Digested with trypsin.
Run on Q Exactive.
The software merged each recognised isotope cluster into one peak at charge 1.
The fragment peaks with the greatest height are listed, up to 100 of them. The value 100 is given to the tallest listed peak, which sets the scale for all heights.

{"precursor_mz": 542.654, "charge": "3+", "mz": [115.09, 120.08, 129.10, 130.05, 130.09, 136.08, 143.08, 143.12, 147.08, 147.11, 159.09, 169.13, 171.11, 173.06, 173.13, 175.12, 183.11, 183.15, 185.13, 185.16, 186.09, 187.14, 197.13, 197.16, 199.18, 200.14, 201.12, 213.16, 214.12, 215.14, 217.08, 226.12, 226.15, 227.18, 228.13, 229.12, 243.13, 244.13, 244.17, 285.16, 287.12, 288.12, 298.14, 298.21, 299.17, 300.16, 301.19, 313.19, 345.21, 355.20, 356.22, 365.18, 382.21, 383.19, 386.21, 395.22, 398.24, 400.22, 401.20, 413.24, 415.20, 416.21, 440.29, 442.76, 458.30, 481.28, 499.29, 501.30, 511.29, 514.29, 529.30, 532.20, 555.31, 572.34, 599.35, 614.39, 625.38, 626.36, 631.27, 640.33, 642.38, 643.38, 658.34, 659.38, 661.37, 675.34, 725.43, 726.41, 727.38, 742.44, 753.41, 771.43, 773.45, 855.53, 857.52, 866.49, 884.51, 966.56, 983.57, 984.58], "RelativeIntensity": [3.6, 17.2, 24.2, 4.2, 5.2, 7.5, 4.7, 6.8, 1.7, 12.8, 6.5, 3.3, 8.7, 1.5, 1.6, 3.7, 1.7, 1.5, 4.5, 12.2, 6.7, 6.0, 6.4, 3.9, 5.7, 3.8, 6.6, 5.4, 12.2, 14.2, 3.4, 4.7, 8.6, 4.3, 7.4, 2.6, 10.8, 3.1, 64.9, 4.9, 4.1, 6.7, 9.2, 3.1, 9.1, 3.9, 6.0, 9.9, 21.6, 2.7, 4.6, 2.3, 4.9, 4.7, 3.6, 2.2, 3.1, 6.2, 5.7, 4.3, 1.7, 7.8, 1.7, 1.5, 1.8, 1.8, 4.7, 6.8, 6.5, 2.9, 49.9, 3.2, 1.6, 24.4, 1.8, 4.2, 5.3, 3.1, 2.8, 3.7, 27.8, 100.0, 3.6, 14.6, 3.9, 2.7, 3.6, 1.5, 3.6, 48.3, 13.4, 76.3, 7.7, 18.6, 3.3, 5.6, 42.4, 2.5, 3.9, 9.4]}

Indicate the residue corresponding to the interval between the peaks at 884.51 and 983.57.
Between the peaks lies a gap of 99.06, matching valine (V), for which the residue mass is 99.07.

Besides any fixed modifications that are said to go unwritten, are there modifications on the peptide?
Negative.

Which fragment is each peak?
147.11 is y(1) +K; 244.17 is y(2) +P; 345.21 is y(3) +T; 458.30 is y(4) +L; 572.34 is y(5) +N; 643.38 is y(6) +A; 742.44 is y(7) +V; 855.53 is y(8) +L; 984.58 is y(9) +E; 416.21 is b(4); 529.30 is b(5) +L; 642.38 is b(6) +I; 771.43 is b(7) +E; 386.21 is b(7)^2; 884.51 is b(8) +L; 442.76 is b(8)^2; 983.57 is b(9) +V; 129.10 is y(1)-18; 130.09 is y(1)-17; 226.15 is y(2)-18; 440.29 is y(4)-18; 555.31 is y(5)-17; 511.29 is b(5)-18; 753.41 is b(7)-18; 866.49 is b(8)-18; 966.56 is b(9)-17; 501.30 is a(5); 614.39 is a(6); 143.12 is int VA-28; 171.11 is int VA; 185.13 is int AL; 185.16 is int LV-28; 186.09 is int AN; 187.14 is int LT-28; 197.13 is int LT-18; 199.18 is int LI-28; 200.14 is int NL-28; 213.16 is int LV; 215.14 is int LT; 217.08 is int TD; 227.18 is int LI; 228.13 is int NL; 243.13 is int IE; 285.16 is int VAN; 288.12 is int TDA; 298.21 is int ALI; 299.17 is int ANL; 300.16 is int DAL; 356.22 is int LIE; 398.24 is int LVAN; 400.22 is int ANLT; 401.20 is int TDAL

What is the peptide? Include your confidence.
KTDALIELVANLTPK (very high, 99%)